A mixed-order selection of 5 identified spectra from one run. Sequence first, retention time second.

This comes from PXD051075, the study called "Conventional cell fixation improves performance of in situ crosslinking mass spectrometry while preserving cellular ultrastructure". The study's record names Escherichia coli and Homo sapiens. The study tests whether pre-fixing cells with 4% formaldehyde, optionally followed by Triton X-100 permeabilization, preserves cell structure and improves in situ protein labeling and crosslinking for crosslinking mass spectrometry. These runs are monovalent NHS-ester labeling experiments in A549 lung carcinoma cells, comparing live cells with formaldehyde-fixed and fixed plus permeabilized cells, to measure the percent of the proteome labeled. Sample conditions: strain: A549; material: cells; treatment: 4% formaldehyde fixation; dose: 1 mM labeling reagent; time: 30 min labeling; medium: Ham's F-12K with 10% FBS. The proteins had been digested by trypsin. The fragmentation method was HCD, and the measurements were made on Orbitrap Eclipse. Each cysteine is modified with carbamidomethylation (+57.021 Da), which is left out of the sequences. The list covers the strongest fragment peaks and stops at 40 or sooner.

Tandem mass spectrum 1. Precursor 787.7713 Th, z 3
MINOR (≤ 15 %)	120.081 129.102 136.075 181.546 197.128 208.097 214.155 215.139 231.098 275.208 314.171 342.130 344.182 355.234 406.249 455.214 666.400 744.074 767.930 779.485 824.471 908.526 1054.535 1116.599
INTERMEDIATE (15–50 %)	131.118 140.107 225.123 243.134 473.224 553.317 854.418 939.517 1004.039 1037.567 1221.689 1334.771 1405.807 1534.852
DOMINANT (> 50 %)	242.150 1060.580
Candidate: LQLETEIEALK(+56.03)EELLFMKK, 0.90
Fragment assignments:
120.081,F immonium
129.102,y1-H2O
214.155,a2
215.139,internal-LE-CO
225.123,b2-NH3
231.098,internal-ET
242.150,b2
243.134,internal-LE
275.208,y2
314.171,internal-K(+56.03)E
344.182,internal-LET
355.234,b3
406.249,y3
473.224,internal-LETE
553.317,y4
666.400,y5
767.930,y12^2
779.485,y6
824.471,y13^2
908.526,y7
939.517,y15^2
1004.039,y16^2
1037.567,y8
1060.580,y17^2
1221.689,y9
1334.771,y10
1405.807,y11
1534.852,y12
RT (min): 206.5

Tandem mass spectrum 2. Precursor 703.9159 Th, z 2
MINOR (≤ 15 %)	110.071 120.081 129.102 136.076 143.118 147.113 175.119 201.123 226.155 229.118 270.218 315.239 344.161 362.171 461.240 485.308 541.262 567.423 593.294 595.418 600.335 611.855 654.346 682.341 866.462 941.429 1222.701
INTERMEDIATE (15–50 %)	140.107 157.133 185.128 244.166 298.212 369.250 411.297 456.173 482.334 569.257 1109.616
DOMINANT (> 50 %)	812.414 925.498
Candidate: LAIK(+56.03)LPDDQIPK, 0.90
Fragment assignments:
129.102,y1-H2O
147.113,y1
157.133,a2
185.128,b2
226.155,y2-H2O
244.166,y2
270.218,a3
298.212,b3
369.250,internal-AIK(+56.03)
411.297,internal-IK(+56.03)L
456.173,internal-PDDQ
482.334,b4
485.308,y4
567.423,a5
569.257,internal-PDDQI
595.418,b5
600.335,y5
611.855,y10^2
812.414,y7
925.498,y8
1109.616,y9
1222.701,y10
RT (min): 117.8

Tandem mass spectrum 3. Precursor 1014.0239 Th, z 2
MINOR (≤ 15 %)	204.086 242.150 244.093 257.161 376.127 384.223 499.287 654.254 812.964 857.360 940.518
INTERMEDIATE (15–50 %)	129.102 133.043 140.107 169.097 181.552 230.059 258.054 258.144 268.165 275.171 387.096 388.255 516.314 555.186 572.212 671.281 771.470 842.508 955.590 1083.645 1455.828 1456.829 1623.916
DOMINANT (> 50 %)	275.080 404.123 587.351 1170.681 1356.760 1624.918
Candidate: CNEPAVWSQLAK(+56.03)AQLQK, 0.90
Fragment assignments:
129.102,y1-H2O
133.043,a1
169.097,internal-PA
242.150,internal-QL
244.093,internal-NE
257.161,y2-H2O
258.054,b2-NH3
258.144,y2-NH3
268.165,internal-PAV
275.080,b2
275.171,y2
376.127,a3
384.223,internal-K(+56.03)AQ
387.096,b3-NH3
388.255,y3
404.123,b3
499.287,y4-NH3
516.314,y4
555.186,b5-NH3
572.212,b5
587.351,y5
654.254,b6-NH3
671.281,b6
771.470,y6
842.508,y7
857.360,b7
955.590,y8
1083.645,y9
1170.681,y10
1356.760,y11
1455.828,y12
1456.829,y12 M+1
1623.916,y14
1624.918,y14 M+1
RT (min): 136.6

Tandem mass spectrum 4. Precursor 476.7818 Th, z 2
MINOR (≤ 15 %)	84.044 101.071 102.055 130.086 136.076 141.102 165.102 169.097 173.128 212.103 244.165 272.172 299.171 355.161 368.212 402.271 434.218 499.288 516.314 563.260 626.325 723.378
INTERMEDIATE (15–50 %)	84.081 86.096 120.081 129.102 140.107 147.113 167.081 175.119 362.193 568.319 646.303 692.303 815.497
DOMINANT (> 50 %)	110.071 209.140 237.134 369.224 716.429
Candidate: HVSLNK(+56.03)AK, 0.90
Fragment assignments:
84.081,K-NH3 immonium
86.096,L/I immonium
110.071,H immonium
129.102,y1-H2O
130.086,y1-NH3
147.113,y1
209.140,a2
237.134,b2
299.171,internal-NK(+56.03)
368.212,b6^2
402.271,y3
499.288,y4-NH3
516.314,y4
716.429,y6
815.497,y7
RT (min): 17.6

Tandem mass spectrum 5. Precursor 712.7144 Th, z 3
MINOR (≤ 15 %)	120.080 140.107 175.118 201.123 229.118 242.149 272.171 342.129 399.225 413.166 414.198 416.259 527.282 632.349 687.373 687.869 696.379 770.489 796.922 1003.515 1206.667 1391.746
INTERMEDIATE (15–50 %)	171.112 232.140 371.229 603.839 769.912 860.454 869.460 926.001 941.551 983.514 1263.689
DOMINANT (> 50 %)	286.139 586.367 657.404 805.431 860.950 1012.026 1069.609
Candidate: IGDLQAFQGHGAGNLAGLK(+56.03)GR, 0.90
Fragment assignments:
120.080,F immonium
171.112,b2
175.118,y1
201.123,internal-DL-CO
229.118,internal-DL
232.140,y2
242.149,internal-LQ
286.139,b3
371.229,a4
399.225,b4
414.198,internal-GDLQ
416.259,y3
527.282,b5
586.367,y5
603.839,y12^2
632.349,y13^2
657.404,y6
687.869,y14-NH3^2
696.379,y14^2
769.912,y15^2
770.489,y7
796.922,y16-NH3^2
805.431,y16^2
869.460,y17^2
926.001,y18^2
941.551,y9
983.514,y19^2
1003.515,y20-NH3^2
1012.026,y20^2
1069.609,y11
1206.667,y12
1263.689,y13
1391.746,y14
RT (min): 115.7